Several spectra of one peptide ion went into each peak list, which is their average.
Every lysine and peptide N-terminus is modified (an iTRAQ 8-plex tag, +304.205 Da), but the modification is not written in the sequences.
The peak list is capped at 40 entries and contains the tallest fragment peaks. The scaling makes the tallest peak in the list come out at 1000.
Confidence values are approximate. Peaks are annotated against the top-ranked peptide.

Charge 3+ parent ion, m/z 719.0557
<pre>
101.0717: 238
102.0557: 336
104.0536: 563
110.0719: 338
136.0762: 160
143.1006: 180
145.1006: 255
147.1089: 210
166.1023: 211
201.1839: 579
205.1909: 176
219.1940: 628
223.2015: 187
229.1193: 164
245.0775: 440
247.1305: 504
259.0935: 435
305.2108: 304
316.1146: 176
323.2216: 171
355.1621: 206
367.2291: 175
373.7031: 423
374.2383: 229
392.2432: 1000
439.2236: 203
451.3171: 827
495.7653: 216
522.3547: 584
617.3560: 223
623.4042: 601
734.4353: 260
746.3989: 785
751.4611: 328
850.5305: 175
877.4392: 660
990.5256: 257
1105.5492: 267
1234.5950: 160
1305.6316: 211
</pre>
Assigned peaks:
- y1 +K, 451.3171
- y2 +A, 522.3547
- y3 +T, 623.4042
- y4 +Q, 751.4611
- y5 +V, 850.5305
- b1 +S, 392.2432
- b3 +PQ, 617.3560
- b4 +E, 746.3989
- b5 +M, 877.4392
- b6 +I, 990.5256
- b7 +D, 1105.5492
- b8 +E, 1234.5950
- b9 +A, 1305.6316
- y4-NH3, 734.4353
- y4-H2O(2+), 367.2291
- ID internal, 229.1193
- DE internal, 245.0775
- DEA internal, 316.1146
- PQE internal, 355.1621
- Q immonium, 101.0717
- E immonium, 102.0557
- M immonium, 104.0536
- cleaved tag, 305.2108
Leading candidate: SPQEMIDEAVQTAK (confidence 99%)
PTMs: only the fixed ones
Theoretical neutral mass: 2154.1452 Da
Share of listed intensity explained: 64%
Protein's organism: Escherichia coli

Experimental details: Taxonomy: Escherichia coli. Which fragmentation method? HCD.